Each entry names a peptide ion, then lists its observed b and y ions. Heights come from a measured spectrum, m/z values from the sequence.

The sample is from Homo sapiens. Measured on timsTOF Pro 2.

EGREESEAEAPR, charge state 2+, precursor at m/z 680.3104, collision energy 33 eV
(272.172,803) "y2"
(343.172,639) "b3"
(543.289,330) "y5"
(672.331,999) "y6"
(759.363,669) "y7"
(817.332,463) "b7"
(888.406,886) "y8"
(1017.412,360) "b9"
(1088.449,103) "b10"

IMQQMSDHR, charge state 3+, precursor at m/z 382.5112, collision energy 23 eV
(312.178,999) "y2"
(323.142,251) "y5 2+"
(373.190,166) "b3"
(387.172,130) "y6 2+"
(427.205,270) "y3"
(451.201,433) "y7 2+"
(501.249,53) "b4"
(514.237,753) "y4"
(516.721,407) "y8 2+"
(645.277,441) "y5"
(773.336,706) "y6"
(901.394,386) "y7"

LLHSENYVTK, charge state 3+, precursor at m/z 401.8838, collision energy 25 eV
(248.160,760) "y2"
(347.229,506) "y3"
(364.234,169) "b3"
(451.266,577) "b4"
(489.238,676) "y8 2+"
(510.292,302) "y4"
(545.780,999) "y9 2+"
(580.309,985) "b5"
(624.335,506) "y5"
(694.352,106) "b6"
(753.378,274) "y6"
(840.410,162) "y7"
(857.415,84) "b7"

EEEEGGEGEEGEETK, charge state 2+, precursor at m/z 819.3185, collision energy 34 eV
(259.092,874) "b2"
(377.203,526) "y3"
(388.135,392) "b3"
(506.246,785) "y4"
(517.178,571) "b4"
(563.267,401) "y5"
(574.199,428) "b5"
(631.221,446) "b6"
(692.310,508) "y6"
(760.263,651) "b7"
(817.285,366) "b8"
(821.352,490) "y7"
(878.374,999) "y8"
(946.327,437) "b9"
(1007.416,196) "y9"
(1064.438,428) "y10"
(1075.370,473) "b10"
(1121.459,553) "y11"
(1250.502,178) "y12"
(1261.434,116) "b12"
(1379.544,205) "y13"
(1491.524,384) "b14"